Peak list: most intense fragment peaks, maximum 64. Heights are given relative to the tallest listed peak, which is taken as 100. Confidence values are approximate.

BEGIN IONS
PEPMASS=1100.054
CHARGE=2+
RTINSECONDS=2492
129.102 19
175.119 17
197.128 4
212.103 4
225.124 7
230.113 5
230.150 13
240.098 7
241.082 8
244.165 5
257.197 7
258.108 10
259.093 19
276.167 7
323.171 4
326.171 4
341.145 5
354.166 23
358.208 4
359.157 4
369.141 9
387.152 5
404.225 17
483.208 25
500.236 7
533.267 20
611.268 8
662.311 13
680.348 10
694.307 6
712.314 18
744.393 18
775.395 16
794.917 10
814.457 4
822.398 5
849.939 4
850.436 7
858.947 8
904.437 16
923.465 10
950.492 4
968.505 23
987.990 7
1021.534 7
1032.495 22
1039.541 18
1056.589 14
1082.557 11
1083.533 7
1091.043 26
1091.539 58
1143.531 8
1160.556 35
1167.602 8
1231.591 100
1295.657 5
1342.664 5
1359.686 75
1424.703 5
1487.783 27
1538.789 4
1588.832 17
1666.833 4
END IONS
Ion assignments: 175.119 y1 | 276.167 y2 | 404.225 y3 | 533.267 y4 | 662.311 y5 | 775.395 y6 | 904.437 y7 | 1032.495 y8 | 1160.556 y9 | 1231.591 y10 | 1359.686 y11 | 680.348 y11++ | 1487.783 y12 | 744.393 y12++ | 1588.832 y13 | 794.917 y13++ | 858.947 y14++ | 923.465 y15++ | 987.990 y16++ | 225.124 b2 | 354.166 b3 | 483.208 b4 | 611.268 b5 | 712.314 b6 | 968.505 b8 | 1039.541 b9 | 1167.602 b10 | 1295.657 b11 | 1424.703 b12 | 1666.833 b14 | 1143.531 y9-NH3 | 1342.664 y11-NH3 | 849.939 y14-H2O++ | 850.436 y14-NH3++ | 694.307 b6-H2O | 822.398 b7-H2O | 950.492 b8-H2O | 1021.534 b9-H2O | 197.128 a2 | 326.171 a3 | 1091.043 parent-H2O++ | 1091.539 parent-NH3++ | 212.103 int QT-H2O | 230.113 int QT | 230.150 int TK | 240.098 int EQ-H2O | 241.082 int EE-H2O | 257.197 int KK | 258.108 int EQ | 259.093 int EE | 341.145 int EQT-H2O | 358.208 int QTK | 359.157 int EQT | 369.141 int EEQ-H2O | 387.152 int EEQ | 500.236 int IEEQ
Sequence: [Gln->pyro-Glu]-QIEEQTKKAQQELEEQTR
Estimated probability: 99%
PTMs: cyclisation to pyroglutamate on the N-terminus; Share of listed intensity explained: 93%; Cleavages seen: 16 of 17; Precursor neutral mass: 2198.093 Da; Stretches of unproven order: Q1-I2

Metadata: Sample organism: Homo sapiens. Sample conditions: clinical group: histologically normal; time: adult; material: natural killer cells; extract: basic reversed-phase peptide fractionation; method: basic reversed-phase fractionation, LTQ Orbitrap Elite; fraction: 20. Peptides were produced with trypsin as the protease. The spectra were recorded with HCD fragmentation.